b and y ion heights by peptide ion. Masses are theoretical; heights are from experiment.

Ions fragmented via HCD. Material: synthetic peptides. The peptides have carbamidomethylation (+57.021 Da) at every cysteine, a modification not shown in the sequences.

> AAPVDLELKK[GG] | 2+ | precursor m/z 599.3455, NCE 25
- Mz 143.081 intensity 0.02 ann b2
- Mz 240.134 intensity 0.02 ann b3
- Mz 261.156 intensity 0.02 ann y1
- Mz 339.203 intensity 0.01 ann b4
- Mz 389.251 intensity 0.02 ann y2
- Mz 502.335 intensity 0.03 ann y3
- Mz 528.308 intensity 1.00 ann y8++
- Mz 563.827 intensity 0.03 ann y9++
- Mz 567.314 intensity 0.01 ann b6
- Mz 631.377 intensity 0.05 ann y4
- Mz 744.461 intensity 0.04 ann y5
- Mz 859.488 intensity 0.14 ann y6
- Mz 958.557 intensity 0.04 ann y7
- Mz 1055.609 intensity 0.06 ann y8

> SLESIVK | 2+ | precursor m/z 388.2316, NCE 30
- Mz 147.113 intensity 0.38 ann y1
- Mz 201.123 intensity 0.41 ann b2
- Mz 246.181 intensity 0.32 ann y2
- Mz 330.166 intensity 0.26 ann b3
- Mz 344.716 intensity 0.02 ann y6++
- Mz 359.265 intensity 0.04 ann y3
- Mz 446.297 intensity 0.22 ann y4
- Mz 575.340 intensity 1.00 ann y5
- Mz 688.424 intensity 0.12 ann y6

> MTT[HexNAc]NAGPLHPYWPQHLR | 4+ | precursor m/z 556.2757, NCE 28
- Mz 175.119 intensity 0.05 ann y1
- Mz 233.095 intensity 0.39 ann b2
- Mz 288.203 intensity 0.03 ann y2
- Mz 325.690 intensity 0.10 ann y5++
- Mz 418.730 intensity 0.05 ann y6++
- Mz 425.262 intensity 0.07 ann y3
- Mz 481.926 intensity 0.01 ann y11+++
- Mz 500.933 intensity 0.03 ann y12+++
- Mz 524.612 intensity 0.04 ann y13+++
- Mz 548.788 intensity 0.27 ann y8++
- Mz 553.320 intensity 0.03 ann y4
- Mz 562.627 intensity 0.04 ann y14+++
- Mz 617.317 intensity 0.12 ann y9++
- Mz 650.373 intensity 0.40 ann y5
- Mz 722.386 intensity 0.28 ann y11++
- Mz 750.897 intensity 1.00 ann y12++
- Mz 786.415 intensity 0.66 ann y13++
- Mz 836.453 intensity 0.12 ann y6
- Mz 843.437 intensity 0.66 ann y14++
- Mz 999.516 intensity 0.04 ann y7
- Mz 1096.569 intensity 0.61 ann y8
- Mz 1233.628 intensity 0.04 ann y9